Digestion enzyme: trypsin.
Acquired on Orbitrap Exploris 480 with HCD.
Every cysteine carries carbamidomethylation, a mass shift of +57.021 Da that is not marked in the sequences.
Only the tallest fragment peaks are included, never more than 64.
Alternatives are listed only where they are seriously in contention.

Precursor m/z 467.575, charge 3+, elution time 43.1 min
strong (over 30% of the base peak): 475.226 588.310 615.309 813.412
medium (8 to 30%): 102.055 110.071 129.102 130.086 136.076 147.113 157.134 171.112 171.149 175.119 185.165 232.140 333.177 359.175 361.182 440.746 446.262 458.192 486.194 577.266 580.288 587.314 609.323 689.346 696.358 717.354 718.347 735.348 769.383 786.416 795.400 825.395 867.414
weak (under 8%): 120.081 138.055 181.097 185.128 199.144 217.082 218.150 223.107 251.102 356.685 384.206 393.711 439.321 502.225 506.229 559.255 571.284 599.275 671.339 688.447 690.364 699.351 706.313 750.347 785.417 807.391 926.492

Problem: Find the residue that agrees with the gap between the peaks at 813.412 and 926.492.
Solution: The difference is 113.080, which corresponds to leucine or isoleucine (L/I), residue mass 113.084.

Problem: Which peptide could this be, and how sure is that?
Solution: LDRTEPTLNEGR - near certain

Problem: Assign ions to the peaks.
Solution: 102.055 imm. E, 175.119 y1, 181.097 y3 2+, 232.140 y2, 356.685 b6 2+, 361.182 y3, 393.711 y7 2+, 475.226 y4, 502.225 int. DRTE, 571.284 y5-NH3, 587.314 a5, 588.310 y5, 615.309 b5, 769.383 y7-NH3, 785.417 a7, 786.416 y7, 795.400 b7-H2O, 813.412 b7, 926.492 b8
Probable second peptide in the scan: M(+15.99)KETAESYLGEK/3 at m/z 467.89, with 147.113 y1, 333.177 y3, 446.262 y4, 506.229 b4, 577.266 b5, 609.323 y5, 696.358 y6, 825.395 y7